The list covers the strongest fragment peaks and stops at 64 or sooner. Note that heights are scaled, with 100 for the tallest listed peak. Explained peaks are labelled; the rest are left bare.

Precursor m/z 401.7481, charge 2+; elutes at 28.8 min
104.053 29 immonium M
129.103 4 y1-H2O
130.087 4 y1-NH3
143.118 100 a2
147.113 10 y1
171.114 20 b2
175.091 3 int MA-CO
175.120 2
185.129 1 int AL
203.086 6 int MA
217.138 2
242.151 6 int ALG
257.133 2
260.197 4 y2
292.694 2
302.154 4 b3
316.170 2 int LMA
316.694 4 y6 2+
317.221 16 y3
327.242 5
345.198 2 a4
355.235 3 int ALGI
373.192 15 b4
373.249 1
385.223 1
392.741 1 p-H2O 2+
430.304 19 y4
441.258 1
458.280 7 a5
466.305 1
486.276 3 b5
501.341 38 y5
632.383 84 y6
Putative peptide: GLMALGIK
Chance of being right: 99%
Alternative assignments: none
Molecular formula: C36H67N9O9S
Monoisotopic mass: 801.4782 Da
Mass error: +4.2 ppm
Intensity explained: 96%
Residues whose order the peaks leave open: G1-L2

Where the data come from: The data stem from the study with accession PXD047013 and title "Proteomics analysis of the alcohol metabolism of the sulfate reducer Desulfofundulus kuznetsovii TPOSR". The sample was prepared from Desulfofundulus sp. TPOSR. Recorded for this sample: strain: TPOSR (DSM 110707); genome: GCF_011393055.1; material: cells; treatment: lactate (20 mM) as electron donor; time: mid-exponential phase. Proteolysis: trypsin. The instrument in this experiment was Orbitrap Exploris 480; ions were fragmented by HCD.